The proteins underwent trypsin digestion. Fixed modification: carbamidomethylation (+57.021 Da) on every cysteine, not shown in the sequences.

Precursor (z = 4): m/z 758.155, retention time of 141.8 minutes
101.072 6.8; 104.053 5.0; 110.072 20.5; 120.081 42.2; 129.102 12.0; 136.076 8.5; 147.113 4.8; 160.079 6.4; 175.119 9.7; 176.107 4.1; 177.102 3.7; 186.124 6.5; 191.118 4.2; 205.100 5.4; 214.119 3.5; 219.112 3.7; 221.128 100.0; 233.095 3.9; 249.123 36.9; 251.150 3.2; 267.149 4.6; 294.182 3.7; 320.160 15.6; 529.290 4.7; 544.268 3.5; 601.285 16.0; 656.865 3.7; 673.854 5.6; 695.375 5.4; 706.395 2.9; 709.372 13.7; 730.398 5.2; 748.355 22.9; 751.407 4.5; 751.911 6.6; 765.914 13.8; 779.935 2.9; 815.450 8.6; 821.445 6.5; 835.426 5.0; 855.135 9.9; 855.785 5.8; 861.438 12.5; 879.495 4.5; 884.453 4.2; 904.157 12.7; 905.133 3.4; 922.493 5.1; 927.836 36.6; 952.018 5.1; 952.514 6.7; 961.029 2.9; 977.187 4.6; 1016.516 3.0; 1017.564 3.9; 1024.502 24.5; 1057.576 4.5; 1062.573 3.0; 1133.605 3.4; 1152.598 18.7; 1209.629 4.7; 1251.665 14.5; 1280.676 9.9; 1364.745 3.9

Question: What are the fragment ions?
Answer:
- Imm-M, 104.053
- Imm-H, 110.072
- Imm-F, 120.081
- Imm-Y, 136.076
- y1, 175.119
- internal FA-CO, 191.118
- internal MT-CO, 205.100
- internal FA, 219.112
- a2, 221.128
- internal MT, 233.095
- b2, 249.123
- internal HL, 251.150
- b3, 320.160
- y4, 544.268
- y5, 601.285
- y6, 748.355
- y12++, 751.407
- y12++ iso1, 751.911
- y20+++, 821.445
- y21+++, 855.135
- y7, 861.438
- y22+++, 904.157
- y23+++, 927.836
- y8, 1024.502
- y9, 1152.598
- y10, 1251.665
- y11, 1364.745

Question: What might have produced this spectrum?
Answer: TFAFTGPNRYLLFHLVKYIFGMTHR
How sure: secure